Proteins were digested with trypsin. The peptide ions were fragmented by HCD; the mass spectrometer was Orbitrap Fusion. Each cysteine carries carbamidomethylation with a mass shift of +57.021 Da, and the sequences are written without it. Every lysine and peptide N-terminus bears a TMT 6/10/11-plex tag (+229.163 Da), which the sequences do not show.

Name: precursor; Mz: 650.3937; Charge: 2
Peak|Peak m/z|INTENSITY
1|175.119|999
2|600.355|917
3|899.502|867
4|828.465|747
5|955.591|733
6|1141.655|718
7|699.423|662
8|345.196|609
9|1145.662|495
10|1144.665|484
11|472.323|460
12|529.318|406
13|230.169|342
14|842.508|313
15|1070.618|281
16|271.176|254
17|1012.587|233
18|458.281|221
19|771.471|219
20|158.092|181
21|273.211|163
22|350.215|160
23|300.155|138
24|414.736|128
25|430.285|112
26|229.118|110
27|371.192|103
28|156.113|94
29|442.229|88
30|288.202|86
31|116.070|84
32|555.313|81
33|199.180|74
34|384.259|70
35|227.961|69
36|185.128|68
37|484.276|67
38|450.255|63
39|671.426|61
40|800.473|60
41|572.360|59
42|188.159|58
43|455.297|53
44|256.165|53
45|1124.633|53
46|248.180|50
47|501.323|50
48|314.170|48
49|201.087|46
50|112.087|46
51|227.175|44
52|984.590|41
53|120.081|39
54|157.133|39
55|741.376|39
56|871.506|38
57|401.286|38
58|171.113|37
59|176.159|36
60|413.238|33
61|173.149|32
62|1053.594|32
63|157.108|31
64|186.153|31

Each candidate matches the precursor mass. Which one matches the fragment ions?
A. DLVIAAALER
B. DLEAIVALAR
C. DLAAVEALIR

C, which is DLAAVEALIR. Series b and y, matched ions: 5 for A, 6 for B and 15 for C.

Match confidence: 0.99
Identified fragments:
m/z 112.087: imm(R-NH3)
m/z 157.108: y1-H2O
m/z 157.133: internal LA-CO
m/z 158.092: y1-NH3
m/z 171.113: internal AV
m/z 175.119: y1
m/z 185.128: internal LA
m/z 199.180: internal LI-CO
m/z 201.087: internal EA
m/z 227.175: internal LI
m/z 229.118: internal VE
m/z 230.169: tag ion
m/z 256.165: internal LAA
m/z 271.176: y2-NH3
m/z 288.202: y2
m/z 300.155: internal AVE
m/z 314.170: internal EAL
m/z 345.196: b1
m/z 371.192: internal AAVE
m/z 384.259: y3-NH3
m/z 401.286: y3
m/z 413.238: internal VEAL
m/z 430.285: a2
m/z 455.297: y4-NH3
m/z 458.281: b2
m/z 472.323: y4
m/z 501.323: a3
m/z 529.318: b3
m/z 572.360: a4
m/z 600.355: b4
m/z 671.426: a5
m/z 699.423: b5
m/z 771.471: y7
m/z 800.473: a6
m/z 828.465: b6
m/z 842.508: y8
m/z 871.506: a7
m/z 899.502: b7
m/z 955.591: y9
m/z 984.590: a8
m/z 1012.587: b8